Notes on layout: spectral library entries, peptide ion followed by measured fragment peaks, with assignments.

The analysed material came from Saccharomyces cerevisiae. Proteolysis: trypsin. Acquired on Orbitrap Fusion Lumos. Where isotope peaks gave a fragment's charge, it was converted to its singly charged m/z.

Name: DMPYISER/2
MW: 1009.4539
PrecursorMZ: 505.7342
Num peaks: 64
181.0612 1
185.1654 1
197.1283 4
199.1805 2
201.1237 2 internal IS
211.1447 1
215.1391 3
217.1337 1
219.0681 1
219.0798 23 a2
226.1184 2
233.1284 21 internal PY-CO
234.1452 5
242.1492 1
243.1335 1
246.1560 5
247.0748 2 b2
249.1598 27 internal YI-CO
261.1236 15 internal PY
277.1549 4 internal YI
299.0618 5
301.0592 5
304.1617 1 y2
309.6676 1
344.1280 2 b3
346.9734 2
358.1838 3
374.1670 1 y3-NH3
374.2083 1 internal PYI
391.1940 11 y3
393.1908 2
407.2201 1
408.1929 3
417.0349 3
418.9958 2
455.7121 4
473.2066 3
487.2878 3
521.2775 2
554.3303 10
577.3115 2
579.2709 2
618.3282 27
634.3149 2
648.2945 1
649.2986 12
667.3418 34 y5
669.3580 8
676.3787 1
680.3198 1
727.3799 1
733.3553 11
747.3756 1
764.3942 100 y6
767.3502 5
784.5089 1
812.3615 3
813.3633 8
813.4340 1
846.4390 1
909.4137 1
910.4177 2
1004.1504 1
1004.2692 1
Chance of being right: 95%

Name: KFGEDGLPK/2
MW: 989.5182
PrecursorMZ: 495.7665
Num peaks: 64
187.1443 7
189.0871 7
191.0822 19
196.1447 5
197.1287 6
200.1397 6
201.1237 12
204.1345 6
214.1552 5
215.1395 4
216.0984 4
217.0822 9
226.1188 5
226.1552 23 y2-H2O
231.1243 4
231.1496 12
234.1451 6
244.1659 100 y2
258.1435 8
258.1606 4 b2-H2O
276.1712 5 b2
322.1554 26
333.1927 20 b3
350.1506 22
374.2367 4
403.6752 4
414.2717 13 y4
426.2184 4
433.2069 4
444.2093 8
462.2675 15
472.2053 11
529.2988 6 y5
546.2885 8
568.2726 4
573.2673 4
575.3516 12
577.2623 6 b5
591.2792 16
601.2615 4
619.2723 11
634.2832 7 b6
643.2809 5
658.3417 4 y6
674.3533 7
676.3113 5
677.3165 5
689.3954 10
702.3481 6
715.3628 60 y7
719.3725 19 a7
729.3571 5 b7-H2O
730.3422 7 b7-NH3
747.3616 72 b7
771.4010 36
773.4211 4
776.3589 8
790.4423 61
806.3448 15
844.4183 4 b8
862.4318 91 y8
872.4137 4
971.4859 12
973.5006 23
Chance of being right: 99%